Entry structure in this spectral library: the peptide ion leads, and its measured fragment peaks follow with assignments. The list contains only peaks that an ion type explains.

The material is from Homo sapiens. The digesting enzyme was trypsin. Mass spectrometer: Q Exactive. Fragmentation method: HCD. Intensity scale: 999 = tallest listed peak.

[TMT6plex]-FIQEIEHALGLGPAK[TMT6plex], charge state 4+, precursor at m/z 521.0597
155.082 (95) = int(GP)
230.170 (203) = whole tag
272.686 (448) = y3^2
376.276 (674) = y1
377.239 (108) = b1
447.313 (999) = y2
490.322 (103) = b2
544.366 (180) = y3
554.805 (46) = b7-18^2
563.808 (597) = b7^2
599.327 (513) = b8^2
601.389 (99) = y4
618.382 (55) = b3
655.871 (42) = b9^2
684.380 (210) = b10^2
719.427 (46) = a4
747.423 (373) = b4
860.509 (184) = b5
989.550 (847) = b6
Match probability: 99%

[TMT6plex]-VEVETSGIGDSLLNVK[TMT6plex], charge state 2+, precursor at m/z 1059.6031
230.170 (999) = whole tag
301.244 (300) = a1
329.239 (417) = b1
376.276 (690) = y1
430.287 (131) = a2
458.281 (835) = b2
475.344 (291) = y2
529.354 (134) = a3
557.350 (337) = b3
589.387 (454) = y3
658.396 (89) = a4
686.392 (513) = b4
702.472 (210) = y4
759.448 (66) = a5
787.440 (245) = b5
856.463 (66) = b6-18
874.471 (182) = b6
902.587 (370) = y6
913.483 (77) = b7-18
931.494 (344) = b7
1044.580 (222) = b8
1050.604 (125) = prec-18^2
1074.636 (236) = y8
1101.594 (85) = b9
1216.626 (332) = b10
1244.742 (107) = y10
1285.638 (70) = b11-18
1303.657 (150) = b11
1331.775 (132) = y11
1416.743 (89) = b12
1432.820 (106) = y12
1561.862 (100) = y13
1643.876 (66) = b14
1660.925 (78) = y14
1789.978 (97) = y15
Match probability: 99%

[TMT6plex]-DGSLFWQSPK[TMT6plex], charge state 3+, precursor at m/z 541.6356
120.081 (310) = F immonium
159.092 (999) = W immonium
198.087 (35) = int(QS-18)
216.098 (34) = int(QS)
230.170 (338) = whole tag
237.168 (229) = y2^2
315.145 (35) = int(WQ)
345.197 (87) = b1
376.275 (648) = y1
402.218 (78) = b2
461.255 (109) = a3
471.239 (22) = b3-18
473.328 (868) = y2
489.250 (616) = b3
560.360 (382) = y3
574.339 (399) = a4
584.326 (89) = b4-18
602.334 (904) = b4
671.392 (112) = y4-17
688.418 (54) = y4
721.408 (307) = a5
749.403 (734) = b5
907.486 (59) = a6
935.480 (36) = b6
Match probability: 99%

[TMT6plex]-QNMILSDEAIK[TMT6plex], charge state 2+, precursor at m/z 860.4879
230.170 (999) = whole tag
330.234 (147) = a1
358.229 (329) = b1
376.276 (709) = y1
444.274 (46) = a2
472.272 (483) = b2
489.360 (221) = y2
560.397 (303) = y3
575.318 (173) = a3
603.313 (542) = b3
671.430 (51) = y4-18
688.405 (50) = a4
689.437 (209) = y4
716.398 (465) = b4
804.466 (79) = y5
829.482 (303) = b5
851.977 (180) = prec-17^2
891.501 (262) = y6
916.517 (65) = b6
1004.584 (184) = y7
1031.538 (296) = b7
1117.662 (54) = y8
1160.579 (212) = b8
1231.620 (208) = b9
Match probability: 99%

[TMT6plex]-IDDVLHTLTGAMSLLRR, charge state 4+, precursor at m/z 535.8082
175.119 (256) = y1
187.144 (213) = int(TL-28)
215.139 (62) = int(TL)
230.170 (113) = whole tag
239.114 (63) = int(HT)
251.150 (56) = int(LH)
343.255 (54) = b1
427.277 (54) = y3-17
458.281 (135) = b2
461.764 (58) = b6^2
502.788 (131) = y9^2
559.330 (173) = y10^2
573.308 (999) = b3
600.845 (30) = y11-18^2
609.853 (262) = y11^2
627.393 (74) = y5-17
669.376 (68) = y12-18^2
672.377 (412) = b4
757.465 (53) = a5
758.434 (30) = y6-17
785.461 (265) = b5
987.544 (61) = y9-17
Match probability: 99%